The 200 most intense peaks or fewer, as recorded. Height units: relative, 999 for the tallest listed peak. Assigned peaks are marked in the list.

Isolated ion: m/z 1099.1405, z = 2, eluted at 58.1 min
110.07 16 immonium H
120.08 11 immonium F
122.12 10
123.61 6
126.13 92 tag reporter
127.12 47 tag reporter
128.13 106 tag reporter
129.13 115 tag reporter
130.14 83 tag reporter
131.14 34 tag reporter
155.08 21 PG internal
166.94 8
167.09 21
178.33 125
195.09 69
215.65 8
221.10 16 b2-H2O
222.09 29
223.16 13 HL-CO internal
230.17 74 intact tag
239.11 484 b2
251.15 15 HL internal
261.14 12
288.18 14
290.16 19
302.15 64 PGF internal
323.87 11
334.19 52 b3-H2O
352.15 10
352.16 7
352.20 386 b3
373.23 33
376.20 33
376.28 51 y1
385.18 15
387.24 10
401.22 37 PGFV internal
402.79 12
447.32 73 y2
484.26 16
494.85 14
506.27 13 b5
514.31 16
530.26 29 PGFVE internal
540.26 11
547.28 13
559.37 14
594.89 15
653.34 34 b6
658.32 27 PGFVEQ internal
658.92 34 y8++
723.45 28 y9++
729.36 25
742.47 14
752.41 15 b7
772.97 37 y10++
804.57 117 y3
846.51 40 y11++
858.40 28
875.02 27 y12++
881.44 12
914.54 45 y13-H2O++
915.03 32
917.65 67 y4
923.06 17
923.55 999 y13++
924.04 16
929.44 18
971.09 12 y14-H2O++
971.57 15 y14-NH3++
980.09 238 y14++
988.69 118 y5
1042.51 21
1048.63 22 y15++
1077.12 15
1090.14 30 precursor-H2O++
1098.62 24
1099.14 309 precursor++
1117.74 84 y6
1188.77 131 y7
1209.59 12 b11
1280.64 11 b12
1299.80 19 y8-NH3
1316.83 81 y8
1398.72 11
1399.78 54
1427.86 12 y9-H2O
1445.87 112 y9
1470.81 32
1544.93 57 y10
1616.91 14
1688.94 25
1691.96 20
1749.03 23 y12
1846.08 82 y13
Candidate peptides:
  THLPGFVEQAEALK(tmt)AK(tmt): very strong
Calculated monoisotopic mass: 2196.2672 Da
Explained intensity: 83%
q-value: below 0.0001
Source protein: Peroxiredoxin-5, mitochondrial (PRDX5, P30044)
Species: Homo sapiens
Order taken from the database: none

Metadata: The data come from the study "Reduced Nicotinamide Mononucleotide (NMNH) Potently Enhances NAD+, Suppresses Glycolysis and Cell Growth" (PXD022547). Taxonomy: Homo sapiens. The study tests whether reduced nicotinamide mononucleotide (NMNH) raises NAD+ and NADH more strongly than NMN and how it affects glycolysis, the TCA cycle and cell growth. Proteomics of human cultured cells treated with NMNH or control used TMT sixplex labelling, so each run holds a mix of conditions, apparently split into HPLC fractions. Sample details: material: cultured cells. Proteolytic enzyme: trypsin. The instrument was Orbitrap Fusion Lumos, and the fragmentation method was HCD.